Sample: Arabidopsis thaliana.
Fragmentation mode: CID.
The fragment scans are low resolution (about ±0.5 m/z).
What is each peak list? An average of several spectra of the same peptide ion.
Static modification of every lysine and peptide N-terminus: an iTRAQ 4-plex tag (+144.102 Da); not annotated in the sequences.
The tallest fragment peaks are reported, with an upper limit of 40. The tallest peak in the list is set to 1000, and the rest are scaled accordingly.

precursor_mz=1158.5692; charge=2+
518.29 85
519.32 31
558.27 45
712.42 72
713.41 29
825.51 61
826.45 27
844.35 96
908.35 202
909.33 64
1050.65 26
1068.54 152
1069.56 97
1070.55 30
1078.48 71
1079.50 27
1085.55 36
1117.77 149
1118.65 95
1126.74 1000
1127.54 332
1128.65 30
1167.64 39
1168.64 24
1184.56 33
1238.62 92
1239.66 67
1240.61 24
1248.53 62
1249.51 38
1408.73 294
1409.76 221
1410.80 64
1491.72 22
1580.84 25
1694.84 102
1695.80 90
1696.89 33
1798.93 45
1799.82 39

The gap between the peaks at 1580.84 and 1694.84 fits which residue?
Taking the difference yields 114.00, in agreement with asparagine (N), residue mass 114.04.

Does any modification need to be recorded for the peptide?
Yes: oxidation on M4.

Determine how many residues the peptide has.
21 residues in total.

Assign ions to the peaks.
[(518.29, "y4"), (519.32, "y4 M+1"), (712.42, "y6"), (713.41, "y6 M+1"), (825.51, "y7"), (826.45, "y7 M+1"), (908.35, "b8"), (909.33, "b8 M+1"), (1050.65, "y9-H2O"), (1068.54, "y9"), (1069.56, "y9 M+1"), (1078.48, "b10"), (1079.50, "b10 M+1"), (1167.64, "y10"), (1168.64, "y10 M+1"), (1238.62, "y11"), (1239.66, "y11 M+1"), (1248.53, "b12"), (1249.51, "b12 M+1"), (1408.73, "y13"), (1409.76, "y13 M+1"), (1491.72, "b14"), (1580.84, "y15"), (1694.84, "y16"), (1695.80, "y16 M+1"), (1798.93, "b17"), (1799.82, "b17 M+1")]

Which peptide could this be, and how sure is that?
* AGSM(ox)DNGDGIAVGWLGHPVFR, probability 99%